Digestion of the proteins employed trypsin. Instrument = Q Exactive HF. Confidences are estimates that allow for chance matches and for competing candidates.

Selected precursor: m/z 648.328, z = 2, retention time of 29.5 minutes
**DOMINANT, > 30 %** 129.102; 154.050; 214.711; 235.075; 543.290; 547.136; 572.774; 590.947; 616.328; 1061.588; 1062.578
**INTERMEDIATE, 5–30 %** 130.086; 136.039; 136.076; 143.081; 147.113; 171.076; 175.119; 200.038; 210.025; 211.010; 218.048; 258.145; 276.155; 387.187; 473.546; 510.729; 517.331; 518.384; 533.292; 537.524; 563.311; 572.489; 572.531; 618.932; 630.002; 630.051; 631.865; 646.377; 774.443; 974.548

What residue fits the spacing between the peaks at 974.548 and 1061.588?
The gap amounts to 87.040; the matching residue is serine (S) at residue mass 87.032.

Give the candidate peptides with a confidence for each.
SM(+15.99)SSLQIKEEK
Conf.: 99%
Close rivals: nothing close

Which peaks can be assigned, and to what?
129.10 = y1-H2O, 130.09 = y1-NH3, 147.11 = y1, 171.08 = b2-CH4SO, 235.08 = b2, 258.15 = y2-H2O, 276.16 = y2, 387.19 = y3-H2O, 533.29 = y4, 616.33 = precursor-CH4SO(2+), 646.38 = y5, 974.55 = y8, 1061.59 = y9

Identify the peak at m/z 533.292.
m/z 533.292 is identified as y4, representing the last 4 residues (KEEK), charge 1+.

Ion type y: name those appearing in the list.
y1, y2, y4, y5, y8 and y9.

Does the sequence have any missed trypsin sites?
1, namely after K8.

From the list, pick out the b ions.
b2.